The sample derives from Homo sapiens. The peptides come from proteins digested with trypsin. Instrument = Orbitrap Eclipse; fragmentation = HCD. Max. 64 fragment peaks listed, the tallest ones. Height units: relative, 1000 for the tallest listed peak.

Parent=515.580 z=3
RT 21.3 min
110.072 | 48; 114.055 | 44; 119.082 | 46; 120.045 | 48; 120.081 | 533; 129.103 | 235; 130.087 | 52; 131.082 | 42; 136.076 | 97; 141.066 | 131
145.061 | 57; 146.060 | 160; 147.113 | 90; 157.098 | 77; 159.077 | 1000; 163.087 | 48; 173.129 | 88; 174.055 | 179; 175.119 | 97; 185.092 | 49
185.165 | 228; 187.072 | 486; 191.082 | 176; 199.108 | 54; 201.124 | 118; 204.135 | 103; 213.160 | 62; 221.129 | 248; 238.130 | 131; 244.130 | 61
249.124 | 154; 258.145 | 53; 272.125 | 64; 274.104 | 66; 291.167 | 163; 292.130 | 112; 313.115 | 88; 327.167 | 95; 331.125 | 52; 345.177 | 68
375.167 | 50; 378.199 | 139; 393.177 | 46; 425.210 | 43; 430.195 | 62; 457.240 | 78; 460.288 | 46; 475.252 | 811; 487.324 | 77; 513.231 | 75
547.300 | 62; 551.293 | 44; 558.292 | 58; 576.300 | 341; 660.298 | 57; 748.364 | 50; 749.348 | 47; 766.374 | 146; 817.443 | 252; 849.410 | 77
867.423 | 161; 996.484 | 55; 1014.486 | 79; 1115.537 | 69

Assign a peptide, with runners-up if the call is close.
DASGVTFTW(+3.99)TPSSGK (0.90)

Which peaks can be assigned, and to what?
Imm-F = 120.081, y1-H2O+ = 129.103, y1-NH3+ = 130.087, int. SG = 145.061, y1+ = 147.113, int. GV = 157.098, a2+ = 159.077, int. VT-CO = 173.129, int. PS = 185.092, b2+ = 187.072, int. TP = 199.108, int. VT = 201.124, y2+ = 204.135, int. TF-CO = 221.129, y5++ = 238.130, int. SGV = 244.130, int. TF = 249.124, int. GVT = 258.145, int. PSS = 272.125, b3+ = 274.104, y3+ = 291.167, int. TW(+3.99) = 292.130, b4-H2O+ = 313.115, b4+ = 331.125, int. SGVT = 345.177, int. TW(+3.99)T-H2O = 375.167, y4+ = 378.199, int. TW(+3.99)T = 393.177, y8-H2O++ = 425.210, b5+ = 430.195, y5-H2O+ = 457.240, y5+ = 475.252, b6-H2O+ = 513.231, y6-H2O+ = 558.292, y6+ = 576.300, b7-H2O+ = 660.298, y7-H2O+ = 748.364, y7-NH3+ = 749.348, y7+ = 766.374, y8-H2O+ = 849.410, y8+ = 867.423, y9-H2O+ = 996.484, y9+ = 1014.486, y10+ = 1115.537

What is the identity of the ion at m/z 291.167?
m/z 291.167 is identified as y3+, representing the last 3 residues (SGK), charge 1+.

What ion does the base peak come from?
For m/z 159.077, the assignment is a2+: the first 2 residues (DA), charge 1+, minus CO.

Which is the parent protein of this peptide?
Immunoglobulin heavy constant alpha 1 (IGHA1, P01876), residues 154 to 168.